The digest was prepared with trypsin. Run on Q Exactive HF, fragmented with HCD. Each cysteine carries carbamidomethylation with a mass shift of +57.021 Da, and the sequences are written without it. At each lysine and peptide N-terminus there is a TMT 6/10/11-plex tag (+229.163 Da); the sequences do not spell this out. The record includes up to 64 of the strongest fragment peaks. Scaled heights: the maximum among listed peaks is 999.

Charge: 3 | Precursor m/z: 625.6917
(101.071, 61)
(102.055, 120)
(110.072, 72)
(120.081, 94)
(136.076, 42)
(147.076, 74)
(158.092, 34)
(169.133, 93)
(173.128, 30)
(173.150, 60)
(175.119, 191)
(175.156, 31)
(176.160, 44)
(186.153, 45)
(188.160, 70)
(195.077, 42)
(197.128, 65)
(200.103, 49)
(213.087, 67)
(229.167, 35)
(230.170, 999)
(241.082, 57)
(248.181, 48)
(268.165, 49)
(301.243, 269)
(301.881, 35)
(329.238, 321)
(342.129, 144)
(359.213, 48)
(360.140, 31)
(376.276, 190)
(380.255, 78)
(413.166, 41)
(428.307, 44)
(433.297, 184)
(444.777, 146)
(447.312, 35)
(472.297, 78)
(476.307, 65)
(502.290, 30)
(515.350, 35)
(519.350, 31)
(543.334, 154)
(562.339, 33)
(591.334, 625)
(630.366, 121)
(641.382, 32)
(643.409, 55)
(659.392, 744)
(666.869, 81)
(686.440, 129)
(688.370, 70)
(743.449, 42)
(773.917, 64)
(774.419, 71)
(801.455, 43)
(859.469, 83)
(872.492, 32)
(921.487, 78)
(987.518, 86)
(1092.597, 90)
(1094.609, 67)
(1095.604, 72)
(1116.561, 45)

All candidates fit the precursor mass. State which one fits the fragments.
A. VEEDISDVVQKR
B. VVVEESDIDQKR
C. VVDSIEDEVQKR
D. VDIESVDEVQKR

C
b and y ions matched to peaks: 5 for A, 8 for B, 14 for C and 9 for D.

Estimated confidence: 0.99
Peak annotations: {"175.12": "y(1)", "380.26": "y(4)++", "444.78": "y(5)++", "502.29": "y(6)++", "666.87": "y(9)++", "773.92": "y(11)++", "329.24": "b(1)", "428.31": "b(2)", "543.33": "b(3)", "630.37": "b(4)", "743.45": "b(5)", "872.49": "b(6)", "987.52": "b(7)", "1116.56": "b(8)", "158.09": "y(1)-NH3", "515.35": "y(2)-NH3", "643.41": "y(3)-NH3", "301.24": "a(1)", "101.07": "imm. Q", "102.06": "imm. E", "230.17": "tag ion", "774.42": "y(11)++ M+1"}